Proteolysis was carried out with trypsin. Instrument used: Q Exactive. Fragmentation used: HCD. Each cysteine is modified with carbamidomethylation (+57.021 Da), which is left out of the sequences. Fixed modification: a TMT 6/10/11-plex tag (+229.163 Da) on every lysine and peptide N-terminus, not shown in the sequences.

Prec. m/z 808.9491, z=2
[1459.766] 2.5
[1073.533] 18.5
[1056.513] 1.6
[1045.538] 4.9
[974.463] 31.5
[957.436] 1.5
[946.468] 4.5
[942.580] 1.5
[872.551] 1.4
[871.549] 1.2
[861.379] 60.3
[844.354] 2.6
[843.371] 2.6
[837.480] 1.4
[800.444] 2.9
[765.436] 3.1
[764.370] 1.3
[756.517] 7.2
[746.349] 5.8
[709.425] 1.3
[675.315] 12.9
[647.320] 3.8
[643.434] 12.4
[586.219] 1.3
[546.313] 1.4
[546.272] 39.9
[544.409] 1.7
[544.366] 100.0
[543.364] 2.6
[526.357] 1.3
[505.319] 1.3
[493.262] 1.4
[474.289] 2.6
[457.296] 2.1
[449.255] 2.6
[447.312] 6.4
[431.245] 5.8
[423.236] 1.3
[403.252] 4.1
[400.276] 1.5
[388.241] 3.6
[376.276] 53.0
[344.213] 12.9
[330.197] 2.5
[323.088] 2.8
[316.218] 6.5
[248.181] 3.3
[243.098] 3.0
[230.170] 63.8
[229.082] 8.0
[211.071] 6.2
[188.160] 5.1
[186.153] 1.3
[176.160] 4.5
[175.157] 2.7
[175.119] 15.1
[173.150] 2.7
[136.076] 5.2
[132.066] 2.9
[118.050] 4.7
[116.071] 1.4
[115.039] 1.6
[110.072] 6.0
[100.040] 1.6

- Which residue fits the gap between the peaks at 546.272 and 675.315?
  A difference of 129.043 is observed; it matches glutamate (E), residue mass 129.043.

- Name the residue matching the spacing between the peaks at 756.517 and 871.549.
  gap=115.032; residue=aspartate (D); residue mass=115.027

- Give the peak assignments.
    376.276 y1 +K
  447.312 y2 +A
  544.366 y3 +P
  643.434 y4 +V
  756.517 y5 +L
  871.549 y6 +D
  942.580 y7 +A
  344.213 b1 +N
  431.245 b2 +S
  546.272 b3 +D
  675.315 b4 +E
  746.349 b5 +A
  861.379 b6 +D
  974.463 b7 +L
  1073.533 b8 +V
  526.357 y3-18
  843.371 b6-18
  844.354 b6-17
  957.436 b7-17
  1056.513 b8-17
  316.218 a1
  403.252 a2
  647.320 a4
  946.468 a7
  1045.538 a8
  230.170 cleaved tag

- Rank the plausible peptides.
  NSDEADLVPAK
Confidence: almost certain, 99%
Alternative assignments: none

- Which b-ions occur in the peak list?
  b1, b2, b3, b4, b5, b6, b7 and b8.

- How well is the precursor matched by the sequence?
  The error is +0.8 ppm relative to the theoretical m/z of 808.9484.

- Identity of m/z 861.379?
  Ion b6 is the peak at m/z 861.379: the first 6 residues (NSDEAD), charge 1+.

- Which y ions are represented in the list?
  y1, y2, y3, y4, y5, y6 and y7.